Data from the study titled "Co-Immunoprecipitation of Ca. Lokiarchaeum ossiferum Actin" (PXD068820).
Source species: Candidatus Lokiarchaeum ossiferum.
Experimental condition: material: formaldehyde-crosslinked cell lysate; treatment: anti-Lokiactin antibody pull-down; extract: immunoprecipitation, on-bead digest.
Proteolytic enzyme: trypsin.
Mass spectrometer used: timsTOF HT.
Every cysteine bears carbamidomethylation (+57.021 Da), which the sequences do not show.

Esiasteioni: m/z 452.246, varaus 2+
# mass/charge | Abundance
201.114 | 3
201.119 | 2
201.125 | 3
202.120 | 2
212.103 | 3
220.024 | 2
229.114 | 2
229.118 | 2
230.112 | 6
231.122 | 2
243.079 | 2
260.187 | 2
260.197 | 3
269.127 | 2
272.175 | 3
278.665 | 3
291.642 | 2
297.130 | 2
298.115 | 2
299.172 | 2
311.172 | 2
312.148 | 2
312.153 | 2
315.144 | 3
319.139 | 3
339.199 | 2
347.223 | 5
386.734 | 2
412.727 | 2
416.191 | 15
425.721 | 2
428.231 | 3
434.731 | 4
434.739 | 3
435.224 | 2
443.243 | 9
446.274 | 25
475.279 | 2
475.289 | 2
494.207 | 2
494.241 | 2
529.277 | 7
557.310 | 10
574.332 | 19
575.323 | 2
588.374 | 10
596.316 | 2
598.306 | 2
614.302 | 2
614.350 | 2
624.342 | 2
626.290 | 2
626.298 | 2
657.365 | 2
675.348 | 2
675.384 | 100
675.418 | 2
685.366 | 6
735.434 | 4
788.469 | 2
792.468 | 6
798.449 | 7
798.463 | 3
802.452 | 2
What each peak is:
mz,ion
260.20,y2
446.27,y3
574.33,y4
675.38,y5
788.47,y6
229.12,b2
557.31,y4-NH3
657.37,y5-H2O
312.15,b3-H2O
626.29,b5-H2O
201.13,a2
443.24,precursor-H2O++
202.12,int TQ-CO
212.10,int TQ-H2O
230.11,int TQ
315.14,int QW
416.19,int TQW
428.23,int QWL
529.28,int LTQW
Best hit: DLTQWLK
Estimated probability: 0.99
Other contenders: nothing close
Modified residues: none
Chemical formula: C42H66N10O12
Calculated mass: 902.4862 Da
Explained intensity: 65%
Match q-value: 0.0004
Protein: 1-deoxy-D-xylulose-5-phosphate synthase (NEF87_004248, A0ABY6HWR4)
Position in protein: 647-653
Taxon: Candidatus Lokiarchaeum
Measured neutral mass: 902.477 Da